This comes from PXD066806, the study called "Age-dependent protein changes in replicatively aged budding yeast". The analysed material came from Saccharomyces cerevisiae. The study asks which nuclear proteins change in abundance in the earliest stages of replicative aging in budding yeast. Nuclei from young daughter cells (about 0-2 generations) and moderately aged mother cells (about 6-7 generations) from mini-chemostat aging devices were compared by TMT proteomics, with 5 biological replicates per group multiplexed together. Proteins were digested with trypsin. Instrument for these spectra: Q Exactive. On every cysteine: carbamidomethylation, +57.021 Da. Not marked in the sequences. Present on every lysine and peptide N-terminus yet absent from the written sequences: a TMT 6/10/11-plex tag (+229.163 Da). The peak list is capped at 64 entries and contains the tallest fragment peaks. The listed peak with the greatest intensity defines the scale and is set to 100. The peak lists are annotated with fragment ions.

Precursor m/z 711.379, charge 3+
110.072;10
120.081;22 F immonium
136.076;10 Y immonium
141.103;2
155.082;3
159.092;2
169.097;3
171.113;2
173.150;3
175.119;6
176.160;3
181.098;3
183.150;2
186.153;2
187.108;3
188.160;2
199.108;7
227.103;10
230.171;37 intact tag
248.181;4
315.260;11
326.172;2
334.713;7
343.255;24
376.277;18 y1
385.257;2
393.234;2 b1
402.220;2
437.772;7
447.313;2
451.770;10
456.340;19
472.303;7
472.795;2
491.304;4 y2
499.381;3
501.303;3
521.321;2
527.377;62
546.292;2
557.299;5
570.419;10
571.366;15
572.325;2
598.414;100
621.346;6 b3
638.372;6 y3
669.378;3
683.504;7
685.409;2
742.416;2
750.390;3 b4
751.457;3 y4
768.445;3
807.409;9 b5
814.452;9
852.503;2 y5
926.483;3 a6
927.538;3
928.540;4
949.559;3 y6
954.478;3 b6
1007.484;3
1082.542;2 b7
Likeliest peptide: YIDEGFQTPTLFDK
Probability: 99%
Mods: only the fixed ones
Intensity explained: 25%
Bonds covered: 12 of 13
Protein match: U3 small nucleolar RNA-associated protein 22 (UTP22, P53254)
Residues: 457-470
Species: Saccharomyces cerevisiae